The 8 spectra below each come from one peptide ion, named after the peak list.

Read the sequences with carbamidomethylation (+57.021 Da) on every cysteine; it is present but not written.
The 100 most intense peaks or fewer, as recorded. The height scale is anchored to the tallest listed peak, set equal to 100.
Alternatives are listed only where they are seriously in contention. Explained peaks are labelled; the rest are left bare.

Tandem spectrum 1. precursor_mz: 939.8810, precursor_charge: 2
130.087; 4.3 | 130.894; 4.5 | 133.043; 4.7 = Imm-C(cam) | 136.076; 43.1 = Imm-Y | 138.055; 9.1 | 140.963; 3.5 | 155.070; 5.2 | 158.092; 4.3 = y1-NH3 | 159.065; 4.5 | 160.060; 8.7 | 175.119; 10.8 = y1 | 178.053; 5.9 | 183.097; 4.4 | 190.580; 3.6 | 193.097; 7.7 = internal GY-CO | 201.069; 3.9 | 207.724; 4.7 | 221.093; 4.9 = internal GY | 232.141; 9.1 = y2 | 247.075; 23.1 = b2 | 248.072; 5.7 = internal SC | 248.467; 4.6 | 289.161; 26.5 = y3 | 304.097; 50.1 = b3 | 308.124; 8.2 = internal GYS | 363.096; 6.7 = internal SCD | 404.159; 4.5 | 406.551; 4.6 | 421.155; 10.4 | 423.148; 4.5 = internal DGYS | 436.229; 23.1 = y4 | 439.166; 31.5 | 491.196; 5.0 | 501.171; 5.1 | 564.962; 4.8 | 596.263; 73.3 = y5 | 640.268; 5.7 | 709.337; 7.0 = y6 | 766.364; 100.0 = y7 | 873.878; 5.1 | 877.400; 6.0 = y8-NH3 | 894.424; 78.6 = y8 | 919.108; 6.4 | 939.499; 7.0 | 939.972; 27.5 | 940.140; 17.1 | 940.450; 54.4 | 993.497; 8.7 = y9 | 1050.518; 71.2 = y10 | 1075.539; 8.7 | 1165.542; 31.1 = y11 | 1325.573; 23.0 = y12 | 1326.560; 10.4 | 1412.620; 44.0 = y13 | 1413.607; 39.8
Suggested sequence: MDGYSCDGVQGICFGGR, 0.99
Chemical formula: C76H115N23O27S3 | Protein match: Disintegrin and metalloproteinase domain-containing protein 22 (ADAM22, Q9P0K1) | Precursor neutral mass: 1877.747 Da | Order taken from the database: M1-D2

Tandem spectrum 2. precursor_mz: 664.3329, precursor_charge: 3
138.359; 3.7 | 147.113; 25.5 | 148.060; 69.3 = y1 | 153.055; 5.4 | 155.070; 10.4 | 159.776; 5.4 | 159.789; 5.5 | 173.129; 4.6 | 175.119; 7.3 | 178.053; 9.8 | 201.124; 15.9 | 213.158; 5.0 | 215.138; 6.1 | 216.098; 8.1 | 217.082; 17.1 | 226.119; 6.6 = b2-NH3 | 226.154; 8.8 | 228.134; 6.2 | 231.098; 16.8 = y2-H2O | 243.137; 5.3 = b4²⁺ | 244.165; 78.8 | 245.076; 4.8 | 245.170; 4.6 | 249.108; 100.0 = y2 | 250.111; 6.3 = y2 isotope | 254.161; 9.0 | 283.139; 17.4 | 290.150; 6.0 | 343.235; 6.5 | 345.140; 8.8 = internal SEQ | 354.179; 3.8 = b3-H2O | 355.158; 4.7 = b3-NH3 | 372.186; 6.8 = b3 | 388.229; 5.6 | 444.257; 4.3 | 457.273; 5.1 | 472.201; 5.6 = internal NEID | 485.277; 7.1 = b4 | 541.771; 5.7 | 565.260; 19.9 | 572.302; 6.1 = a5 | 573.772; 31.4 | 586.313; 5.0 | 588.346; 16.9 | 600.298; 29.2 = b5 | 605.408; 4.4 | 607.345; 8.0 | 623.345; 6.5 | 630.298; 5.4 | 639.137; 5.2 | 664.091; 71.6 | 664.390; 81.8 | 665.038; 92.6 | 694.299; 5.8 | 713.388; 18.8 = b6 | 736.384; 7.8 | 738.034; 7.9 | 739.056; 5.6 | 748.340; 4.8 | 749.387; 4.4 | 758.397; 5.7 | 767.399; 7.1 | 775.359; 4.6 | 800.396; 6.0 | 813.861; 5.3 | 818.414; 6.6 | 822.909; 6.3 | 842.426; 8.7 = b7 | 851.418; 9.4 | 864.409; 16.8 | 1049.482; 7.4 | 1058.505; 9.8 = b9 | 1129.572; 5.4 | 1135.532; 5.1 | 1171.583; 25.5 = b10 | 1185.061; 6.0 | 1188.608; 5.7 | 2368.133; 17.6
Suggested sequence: KNEIDLESELKSEQVTE, 0.99
Chemical formula: C83H139N21O35 | Protein match: Isoform 3 of Mannan-binding lectin serine protease 1 (MASP1, P48740-3) | Precursor neutral mass: 1989.977 Da | Order taken from the database: K1-E3, S8-E9, K11-V15

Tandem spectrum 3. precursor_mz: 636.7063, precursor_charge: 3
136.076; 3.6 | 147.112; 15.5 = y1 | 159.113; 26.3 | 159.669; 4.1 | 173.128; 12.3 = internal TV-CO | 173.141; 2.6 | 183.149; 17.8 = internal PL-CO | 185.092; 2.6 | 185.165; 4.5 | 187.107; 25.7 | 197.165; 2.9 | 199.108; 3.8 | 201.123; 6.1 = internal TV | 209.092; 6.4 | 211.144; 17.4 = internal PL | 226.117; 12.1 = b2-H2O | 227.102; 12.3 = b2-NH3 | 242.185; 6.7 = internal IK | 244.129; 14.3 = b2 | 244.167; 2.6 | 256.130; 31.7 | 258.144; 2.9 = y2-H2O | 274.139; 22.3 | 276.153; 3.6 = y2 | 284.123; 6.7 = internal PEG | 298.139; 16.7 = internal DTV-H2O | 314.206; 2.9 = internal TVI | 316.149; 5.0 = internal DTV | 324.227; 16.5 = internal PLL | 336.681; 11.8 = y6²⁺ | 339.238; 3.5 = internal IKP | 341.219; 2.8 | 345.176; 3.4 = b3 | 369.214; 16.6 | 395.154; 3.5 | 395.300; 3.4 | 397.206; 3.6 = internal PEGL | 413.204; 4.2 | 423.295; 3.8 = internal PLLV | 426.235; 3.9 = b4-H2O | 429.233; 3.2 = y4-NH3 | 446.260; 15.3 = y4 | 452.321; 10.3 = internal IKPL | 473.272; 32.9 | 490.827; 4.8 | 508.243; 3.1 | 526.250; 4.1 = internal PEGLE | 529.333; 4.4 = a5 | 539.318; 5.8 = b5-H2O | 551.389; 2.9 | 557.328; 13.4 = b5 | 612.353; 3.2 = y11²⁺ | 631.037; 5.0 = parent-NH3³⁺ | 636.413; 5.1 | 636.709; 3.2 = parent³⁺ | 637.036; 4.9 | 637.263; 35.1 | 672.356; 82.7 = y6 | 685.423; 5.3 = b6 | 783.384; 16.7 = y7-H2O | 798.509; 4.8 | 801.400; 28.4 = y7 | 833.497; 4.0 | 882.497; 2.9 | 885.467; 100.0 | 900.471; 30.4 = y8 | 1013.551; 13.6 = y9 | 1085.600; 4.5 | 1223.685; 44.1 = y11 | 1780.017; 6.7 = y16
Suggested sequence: KDTVIKPLLVEPEGLEK, 0.99
Chemical formula: C87H150N20O27 | Protein match: Alpha-2-macroglobulin (A2M, P01023) | Precursor neutral mass: 1907.097 Da | Order taken from the database: V4-I5, P7-L8, P12-E13, G14-L15

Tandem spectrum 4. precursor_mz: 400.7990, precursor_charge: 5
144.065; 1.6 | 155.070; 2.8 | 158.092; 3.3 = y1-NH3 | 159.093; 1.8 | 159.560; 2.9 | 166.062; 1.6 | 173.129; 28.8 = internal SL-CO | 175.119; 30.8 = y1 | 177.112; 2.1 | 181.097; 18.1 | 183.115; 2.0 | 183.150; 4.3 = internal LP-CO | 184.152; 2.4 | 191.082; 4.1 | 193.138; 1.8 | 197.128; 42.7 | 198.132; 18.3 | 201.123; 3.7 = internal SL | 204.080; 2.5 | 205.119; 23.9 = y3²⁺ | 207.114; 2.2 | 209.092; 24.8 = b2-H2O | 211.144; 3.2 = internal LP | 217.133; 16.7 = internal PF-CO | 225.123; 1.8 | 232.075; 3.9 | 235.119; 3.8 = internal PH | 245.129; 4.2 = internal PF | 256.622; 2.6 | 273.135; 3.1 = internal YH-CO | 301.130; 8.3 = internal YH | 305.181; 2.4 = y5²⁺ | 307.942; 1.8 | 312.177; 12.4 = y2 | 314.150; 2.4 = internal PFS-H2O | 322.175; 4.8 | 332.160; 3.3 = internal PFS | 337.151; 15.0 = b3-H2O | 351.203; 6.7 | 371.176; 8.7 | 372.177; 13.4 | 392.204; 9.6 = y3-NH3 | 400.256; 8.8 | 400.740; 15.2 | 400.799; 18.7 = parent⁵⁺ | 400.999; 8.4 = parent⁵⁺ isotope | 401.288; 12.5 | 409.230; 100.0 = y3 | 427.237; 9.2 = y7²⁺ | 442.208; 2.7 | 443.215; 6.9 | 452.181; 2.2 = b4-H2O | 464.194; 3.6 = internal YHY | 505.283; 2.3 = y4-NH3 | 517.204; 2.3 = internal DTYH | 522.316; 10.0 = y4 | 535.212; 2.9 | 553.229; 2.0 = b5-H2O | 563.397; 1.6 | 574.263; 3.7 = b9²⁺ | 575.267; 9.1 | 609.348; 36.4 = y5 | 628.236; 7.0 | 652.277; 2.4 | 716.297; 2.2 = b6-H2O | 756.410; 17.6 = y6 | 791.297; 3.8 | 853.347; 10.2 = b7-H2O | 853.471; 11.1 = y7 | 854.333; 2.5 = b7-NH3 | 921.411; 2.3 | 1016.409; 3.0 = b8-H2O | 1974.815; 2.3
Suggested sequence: EPQDTYHYLPFSLPHR, 0.90
Chemical formula: C93H130N24O26 | Protein match: Clusterin (CLU, P10909) | Precursor neutral mass: 1998.959 Da | Order taken from the database: E1-L9

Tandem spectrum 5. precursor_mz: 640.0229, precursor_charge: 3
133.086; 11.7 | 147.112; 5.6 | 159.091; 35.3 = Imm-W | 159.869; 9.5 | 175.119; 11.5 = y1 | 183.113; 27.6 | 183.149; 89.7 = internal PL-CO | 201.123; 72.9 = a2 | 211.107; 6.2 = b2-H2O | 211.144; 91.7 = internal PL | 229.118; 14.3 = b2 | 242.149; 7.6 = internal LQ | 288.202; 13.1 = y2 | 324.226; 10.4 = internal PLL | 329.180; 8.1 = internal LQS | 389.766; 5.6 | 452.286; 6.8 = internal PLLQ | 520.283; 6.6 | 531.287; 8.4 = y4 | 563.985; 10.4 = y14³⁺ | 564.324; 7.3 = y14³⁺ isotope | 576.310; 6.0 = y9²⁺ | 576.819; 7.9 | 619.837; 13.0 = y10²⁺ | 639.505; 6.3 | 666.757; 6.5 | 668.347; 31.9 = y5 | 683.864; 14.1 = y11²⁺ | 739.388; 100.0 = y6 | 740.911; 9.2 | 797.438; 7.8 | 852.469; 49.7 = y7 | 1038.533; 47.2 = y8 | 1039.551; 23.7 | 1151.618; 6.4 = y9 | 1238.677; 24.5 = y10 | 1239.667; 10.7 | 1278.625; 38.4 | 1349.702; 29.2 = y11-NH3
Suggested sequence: EVPLLQSLWLAHNEIR, 0.99
Chemical formula: C88H140N24O24 | Protein match: Immunoglobulin superfamily containing leucine-rich repeat protein (ISLR, O14498) | Precursor neutral mass: 1917.047 Da | Order taken from the database: E1-V2, P3-L5, N13-E14

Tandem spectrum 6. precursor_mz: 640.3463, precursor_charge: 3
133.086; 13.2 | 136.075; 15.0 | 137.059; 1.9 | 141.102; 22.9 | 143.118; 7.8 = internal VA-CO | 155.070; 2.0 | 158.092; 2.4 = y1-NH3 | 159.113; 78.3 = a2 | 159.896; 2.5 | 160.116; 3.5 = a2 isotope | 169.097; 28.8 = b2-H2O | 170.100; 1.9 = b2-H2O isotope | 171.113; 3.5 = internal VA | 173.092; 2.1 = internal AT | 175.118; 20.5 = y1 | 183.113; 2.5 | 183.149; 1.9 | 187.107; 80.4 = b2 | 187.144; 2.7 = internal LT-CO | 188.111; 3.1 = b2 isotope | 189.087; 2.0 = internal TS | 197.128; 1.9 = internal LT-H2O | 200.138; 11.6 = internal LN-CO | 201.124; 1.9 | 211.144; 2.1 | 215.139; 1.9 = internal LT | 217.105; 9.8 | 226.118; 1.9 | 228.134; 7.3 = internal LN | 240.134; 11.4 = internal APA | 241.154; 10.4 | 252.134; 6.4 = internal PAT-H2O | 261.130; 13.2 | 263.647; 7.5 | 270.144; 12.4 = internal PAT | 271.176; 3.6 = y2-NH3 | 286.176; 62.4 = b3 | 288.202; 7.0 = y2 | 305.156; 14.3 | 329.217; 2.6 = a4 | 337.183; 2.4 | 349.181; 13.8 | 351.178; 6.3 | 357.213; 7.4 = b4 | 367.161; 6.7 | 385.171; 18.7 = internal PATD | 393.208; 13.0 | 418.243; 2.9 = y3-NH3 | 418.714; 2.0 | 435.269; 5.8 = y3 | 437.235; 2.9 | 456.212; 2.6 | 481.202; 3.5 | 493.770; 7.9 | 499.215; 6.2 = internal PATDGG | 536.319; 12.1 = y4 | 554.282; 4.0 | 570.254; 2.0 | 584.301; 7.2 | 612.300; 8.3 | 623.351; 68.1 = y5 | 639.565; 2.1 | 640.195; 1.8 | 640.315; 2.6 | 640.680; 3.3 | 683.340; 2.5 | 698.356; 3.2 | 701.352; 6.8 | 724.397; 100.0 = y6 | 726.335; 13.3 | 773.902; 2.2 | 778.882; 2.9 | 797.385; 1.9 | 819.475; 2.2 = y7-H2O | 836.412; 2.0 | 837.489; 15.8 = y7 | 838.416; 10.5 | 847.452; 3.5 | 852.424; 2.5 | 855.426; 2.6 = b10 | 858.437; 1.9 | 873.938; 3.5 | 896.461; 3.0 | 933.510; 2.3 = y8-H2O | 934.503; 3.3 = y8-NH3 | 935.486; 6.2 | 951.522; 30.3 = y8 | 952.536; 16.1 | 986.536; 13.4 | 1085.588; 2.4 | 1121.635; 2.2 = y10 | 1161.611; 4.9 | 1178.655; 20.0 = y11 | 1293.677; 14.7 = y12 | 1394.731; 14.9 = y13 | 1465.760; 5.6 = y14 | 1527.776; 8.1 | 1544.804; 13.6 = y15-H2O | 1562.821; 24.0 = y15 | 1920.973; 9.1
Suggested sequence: SVVAPATDGGLNLTSTFLR, 0.99
Chemical formula: C84H139N23O28 | Protein match: Prostaglandin-H2 D-isomerase (PTGDS, P41222) | Precursor neutral mass: 1918.017 Da | Order taken from the database: S1-V2

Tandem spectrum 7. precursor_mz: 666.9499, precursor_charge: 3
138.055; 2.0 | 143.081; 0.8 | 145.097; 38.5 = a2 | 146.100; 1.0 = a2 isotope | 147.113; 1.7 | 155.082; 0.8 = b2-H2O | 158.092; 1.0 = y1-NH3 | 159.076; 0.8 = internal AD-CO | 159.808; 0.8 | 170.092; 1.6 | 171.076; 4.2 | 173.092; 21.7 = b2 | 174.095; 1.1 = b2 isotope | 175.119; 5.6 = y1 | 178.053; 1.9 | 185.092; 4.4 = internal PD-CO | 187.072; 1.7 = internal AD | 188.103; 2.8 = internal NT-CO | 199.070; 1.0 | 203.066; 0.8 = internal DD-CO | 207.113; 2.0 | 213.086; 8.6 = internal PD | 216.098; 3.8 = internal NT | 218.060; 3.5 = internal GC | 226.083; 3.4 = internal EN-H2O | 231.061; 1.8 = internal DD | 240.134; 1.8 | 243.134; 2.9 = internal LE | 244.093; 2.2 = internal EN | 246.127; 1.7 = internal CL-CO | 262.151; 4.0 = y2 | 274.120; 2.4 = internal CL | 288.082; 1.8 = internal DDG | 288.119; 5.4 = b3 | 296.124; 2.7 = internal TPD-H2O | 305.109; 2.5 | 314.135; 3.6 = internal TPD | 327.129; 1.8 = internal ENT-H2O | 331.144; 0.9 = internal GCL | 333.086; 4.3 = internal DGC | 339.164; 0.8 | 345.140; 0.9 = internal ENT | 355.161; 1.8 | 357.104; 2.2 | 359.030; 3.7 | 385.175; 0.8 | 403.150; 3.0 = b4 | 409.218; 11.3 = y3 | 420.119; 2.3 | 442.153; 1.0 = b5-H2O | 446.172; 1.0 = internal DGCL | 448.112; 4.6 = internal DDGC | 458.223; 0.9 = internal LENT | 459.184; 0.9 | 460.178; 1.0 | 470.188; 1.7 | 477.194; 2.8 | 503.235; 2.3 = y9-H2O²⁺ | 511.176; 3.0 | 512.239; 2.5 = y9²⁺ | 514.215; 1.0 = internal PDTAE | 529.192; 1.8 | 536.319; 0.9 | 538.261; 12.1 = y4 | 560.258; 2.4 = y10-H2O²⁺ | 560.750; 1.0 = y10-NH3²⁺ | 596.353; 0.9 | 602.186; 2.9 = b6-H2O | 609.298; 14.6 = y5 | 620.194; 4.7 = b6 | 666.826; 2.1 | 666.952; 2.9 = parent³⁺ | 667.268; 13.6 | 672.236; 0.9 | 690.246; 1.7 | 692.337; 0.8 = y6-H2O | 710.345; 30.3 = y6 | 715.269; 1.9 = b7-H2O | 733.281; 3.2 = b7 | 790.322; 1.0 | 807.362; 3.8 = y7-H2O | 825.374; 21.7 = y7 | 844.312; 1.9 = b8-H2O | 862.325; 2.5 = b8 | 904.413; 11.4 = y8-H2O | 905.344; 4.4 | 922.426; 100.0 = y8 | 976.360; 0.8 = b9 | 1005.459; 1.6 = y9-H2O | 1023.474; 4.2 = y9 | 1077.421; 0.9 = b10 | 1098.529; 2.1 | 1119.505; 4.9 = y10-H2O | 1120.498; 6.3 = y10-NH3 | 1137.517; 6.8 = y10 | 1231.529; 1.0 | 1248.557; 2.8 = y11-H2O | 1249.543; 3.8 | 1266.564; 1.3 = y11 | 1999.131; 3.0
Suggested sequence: TADDGCLENTPDTAEFSR, 0.99
Chemical formula: C80H123N23O35S | Protein match: Neuroendocrine protein 7B2 (SCG5, P05408) | Precursor neutral mass: 1997.828 Da | Order taken from the database: T1-A2, G5-C6

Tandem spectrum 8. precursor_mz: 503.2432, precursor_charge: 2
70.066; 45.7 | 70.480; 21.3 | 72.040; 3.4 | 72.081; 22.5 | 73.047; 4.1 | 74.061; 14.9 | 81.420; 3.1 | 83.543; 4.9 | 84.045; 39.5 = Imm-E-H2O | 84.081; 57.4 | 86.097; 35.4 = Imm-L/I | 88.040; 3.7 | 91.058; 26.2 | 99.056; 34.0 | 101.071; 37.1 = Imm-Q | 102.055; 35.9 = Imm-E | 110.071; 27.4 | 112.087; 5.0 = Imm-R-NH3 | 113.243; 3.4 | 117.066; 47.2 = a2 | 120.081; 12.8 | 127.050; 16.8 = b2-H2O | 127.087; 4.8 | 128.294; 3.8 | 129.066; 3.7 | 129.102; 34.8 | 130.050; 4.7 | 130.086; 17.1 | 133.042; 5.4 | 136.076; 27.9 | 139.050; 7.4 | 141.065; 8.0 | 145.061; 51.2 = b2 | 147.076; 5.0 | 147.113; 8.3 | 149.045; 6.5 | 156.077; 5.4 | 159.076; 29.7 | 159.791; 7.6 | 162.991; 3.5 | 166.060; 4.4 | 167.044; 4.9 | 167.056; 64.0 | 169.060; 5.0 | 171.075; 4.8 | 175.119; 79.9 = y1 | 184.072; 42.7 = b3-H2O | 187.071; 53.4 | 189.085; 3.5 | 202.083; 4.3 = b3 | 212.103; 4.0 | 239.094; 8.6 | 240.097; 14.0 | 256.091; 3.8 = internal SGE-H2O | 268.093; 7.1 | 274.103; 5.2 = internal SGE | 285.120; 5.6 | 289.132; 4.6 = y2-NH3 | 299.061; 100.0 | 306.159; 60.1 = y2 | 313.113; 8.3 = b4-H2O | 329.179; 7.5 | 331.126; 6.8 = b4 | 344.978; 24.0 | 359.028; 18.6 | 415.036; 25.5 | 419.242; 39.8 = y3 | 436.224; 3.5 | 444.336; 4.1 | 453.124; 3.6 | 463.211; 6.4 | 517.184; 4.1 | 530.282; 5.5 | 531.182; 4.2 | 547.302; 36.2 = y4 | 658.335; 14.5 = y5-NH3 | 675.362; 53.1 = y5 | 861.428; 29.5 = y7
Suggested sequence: GSGEQQIMR, 0.99
Chemical formula: C39H68N14O15S | Protein match: Sushi domain-containing protein 5 (SUSD5, O60279) | Precursor neutral mass: 1004.472 Da | Order taken from the database: G1-S2

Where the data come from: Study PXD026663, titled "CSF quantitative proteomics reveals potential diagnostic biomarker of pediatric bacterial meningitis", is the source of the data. The sample was prepared from Homo sapiens. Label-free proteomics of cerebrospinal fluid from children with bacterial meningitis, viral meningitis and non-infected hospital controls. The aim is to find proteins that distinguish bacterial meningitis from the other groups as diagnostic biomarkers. CSF 50 ul, RapigestSF denaturation, DTT reduction, IAM alkylation, overnight trypsin digestion, desalting; nanoLC (EASY-nLC 1000) Q Exactive Plus, 120 min gradient, DDA HCD. Protein digestion was performed with trypsin. Fragments with a clear isotope pattern were recalculated as singly charged ions.